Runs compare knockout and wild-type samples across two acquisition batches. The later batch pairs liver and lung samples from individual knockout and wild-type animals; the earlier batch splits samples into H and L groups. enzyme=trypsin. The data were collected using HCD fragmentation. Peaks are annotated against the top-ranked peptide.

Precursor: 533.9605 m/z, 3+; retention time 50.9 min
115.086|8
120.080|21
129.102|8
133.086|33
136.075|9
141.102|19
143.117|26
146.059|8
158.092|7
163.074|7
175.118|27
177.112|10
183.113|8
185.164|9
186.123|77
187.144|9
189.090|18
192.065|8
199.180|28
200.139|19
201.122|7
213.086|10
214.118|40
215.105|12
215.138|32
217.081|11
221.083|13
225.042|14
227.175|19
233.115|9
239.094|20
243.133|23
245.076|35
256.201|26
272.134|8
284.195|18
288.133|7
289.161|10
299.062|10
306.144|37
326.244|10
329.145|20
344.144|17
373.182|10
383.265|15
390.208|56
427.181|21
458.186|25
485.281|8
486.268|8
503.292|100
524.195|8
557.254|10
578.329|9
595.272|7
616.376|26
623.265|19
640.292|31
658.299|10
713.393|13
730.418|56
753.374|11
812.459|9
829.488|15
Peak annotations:
- y1, 175.118
- y2, 289.161
- y3, 390.208
- y4, 503.292
- y5, 616.376
- y6, 730.418
- y7, 829.488
- b2, 214.118
- b3, 329.145
- b4, 458.186
- b5, 557.254
- b6, 658.299
- y1-17, 158.092
- y2-17, 272.134
- y3-17, 373.182
- y4-18, 485.281
- y4-17, 486.268
- y6-17, 713.393
- y7-17, 812.459
- b6-18, 640.292
- b7-18, 753.374
- a2, 186.123
- internal VT-18, 183.113
- internal TI-28, 187.144
- internal IL-28, 199.180
- internal VT, 201.122
- internal TI, 215.138
- internal DE-28, 217.081
- internal IL, 227.175
- internal DE, 245.076
- internal VDE, 344.144
Candidates: {"(+57.02)-GVDEVTIVNILTNR": 0.70}
Observed mass: 1598.860 Da